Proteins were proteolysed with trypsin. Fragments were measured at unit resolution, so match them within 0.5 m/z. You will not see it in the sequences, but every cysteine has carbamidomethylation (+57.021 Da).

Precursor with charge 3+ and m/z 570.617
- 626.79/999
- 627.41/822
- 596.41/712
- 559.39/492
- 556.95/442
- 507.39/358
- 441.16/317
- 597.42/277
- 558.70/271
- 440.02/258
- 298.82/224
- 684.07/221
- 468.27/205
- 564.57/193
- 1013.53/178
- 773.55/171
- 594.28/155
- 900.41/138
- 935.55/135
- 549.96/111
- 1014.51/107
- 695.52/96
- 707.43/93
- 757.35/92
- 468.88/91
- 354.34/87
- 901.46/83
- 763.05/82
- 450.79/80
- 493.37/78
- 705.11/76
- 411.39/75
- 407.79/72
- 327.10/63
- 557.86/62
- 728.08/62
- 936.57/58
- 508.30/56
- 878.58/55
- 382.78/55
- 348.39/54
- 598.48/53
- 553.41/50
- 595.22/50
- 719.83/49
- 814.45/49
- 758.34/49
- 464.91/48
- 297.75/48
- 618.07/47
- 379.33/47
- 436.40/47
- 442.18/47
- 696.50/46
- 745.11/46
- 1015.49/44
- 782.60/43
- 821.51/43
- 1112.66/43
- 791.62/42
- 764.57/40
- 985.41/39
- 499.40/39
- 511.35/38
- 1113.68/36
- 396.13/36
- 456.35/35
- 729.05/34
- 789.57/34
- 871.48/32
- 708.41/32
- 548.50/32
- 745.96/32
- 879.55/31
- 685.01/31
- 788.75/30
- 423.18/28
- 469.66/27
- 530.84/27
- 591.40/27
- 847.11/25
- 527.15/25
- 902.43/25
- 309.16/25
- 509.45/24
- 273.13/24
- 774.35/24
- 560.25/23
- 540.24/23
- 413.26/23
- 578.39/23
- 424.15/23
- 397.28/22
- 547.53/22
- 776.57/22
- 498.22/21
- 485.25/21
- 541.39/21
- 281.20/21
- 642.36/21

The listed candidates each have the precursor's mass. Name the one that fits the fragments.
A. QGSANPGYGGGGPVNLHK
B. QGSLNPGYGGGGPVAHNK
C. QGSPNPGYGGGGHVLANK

Option A. Matches (b and y ions) = 21 for A, 9 for B and 5 for C.

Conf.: confident
Peaks accounted for: 511.35 (y4) | 707.43 (y6) | 354.34 (y6^2) | 764.57 (y7) | 821.51 (y8) | 878.58 (y9) | 440.02 (y9^2) | 935.55 (y10) | 468.27 (y10^2) | 549.96 (y11^2) | 626.79 (y13^2) | 684.07 (y14^2) | 763.05 (y16^2) | 273.13 (b3) | 441.16 (b5-NH3) | 594.28 (b7-H2O) | 757.35 (b8-H2O) | 773.55 (b17-H2O^2) | 564.57 (precursor-H2O^3) | 442.18 (b5-NH3 isotope) | 708.41 (y6 isotope) | 879.55 (y9 isotope) | 936.57 (y10 isotope)